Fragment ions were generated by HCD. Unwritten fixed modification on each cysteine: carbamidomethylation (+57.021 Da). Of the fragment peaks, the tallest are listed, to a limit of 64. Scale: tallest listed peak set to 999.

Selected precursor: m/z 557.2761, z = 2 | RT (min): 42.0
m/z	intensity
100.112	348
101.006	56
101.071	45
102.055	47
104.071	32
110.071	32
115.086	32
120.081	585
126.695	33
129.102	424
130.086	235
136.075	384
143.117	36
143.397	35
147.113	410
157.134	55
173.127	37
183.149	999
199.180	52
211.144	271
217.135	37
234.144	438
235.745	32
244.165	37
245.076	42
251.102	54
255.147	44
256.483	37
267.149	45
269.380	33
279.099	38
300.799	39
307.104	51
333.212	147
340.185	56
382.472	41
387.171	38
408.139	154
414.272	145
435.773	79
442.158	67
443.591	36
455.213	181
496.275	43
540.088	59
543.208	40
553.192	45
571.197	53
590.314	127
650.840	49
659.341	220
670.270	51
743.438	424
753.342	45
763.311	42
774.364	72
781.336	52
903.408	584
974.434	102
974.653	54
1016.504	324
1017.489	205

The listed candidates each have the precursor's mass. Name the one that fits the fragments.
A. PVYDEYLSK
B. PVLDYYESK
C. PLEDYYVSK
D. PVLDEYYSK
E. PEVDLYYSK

Best fit: C
b and y ions matched in the spectrum: 3 for A, 3 for B, 12 for C, 3 for D and 3 for E.

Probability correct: 0.99
Assigned peaks: y1 147.113; y2 234.144; y3 333.212; y4 496.275; y5 659.341; y6 774.364; y7 903.408; y8 1016.504; b2 211.144; b3 340.185; b4 455.213; b6 781.336; y1-H2O 129.102; y1-NH3 130.086; a2 183.149; a6 753.342; int ED 245.076; int DY-CO 251.102; int DY 279.099; int EDY 408.139; int DYY 442.158; imm. E 102.055; imm. Y 136.075